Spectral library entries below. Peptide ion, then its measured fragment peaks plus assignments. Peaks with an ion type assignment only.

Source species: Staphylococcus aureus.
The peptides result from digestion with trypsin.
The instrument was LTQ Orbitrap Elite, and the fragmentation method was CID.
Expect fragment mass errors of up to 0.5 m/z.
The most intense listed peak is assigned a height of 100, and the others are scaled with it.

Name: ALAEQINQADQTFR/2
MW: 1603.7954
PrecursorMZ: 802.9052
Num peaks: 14
423.27 13 y3
513.28 20 b5
666.42 34 y5
720.43 13 y6-NH3
737.44 44 y6
793.45 61 p-H2O^2
865.49 18 y7
868.53 25 b8
939.65 14 b9
979.46 100 y8
980.60 39 y8 iso1
1054.59 15 b10
1092.64 39 y9
1093.77 18 y9 iso1
Estimated probability: 0.99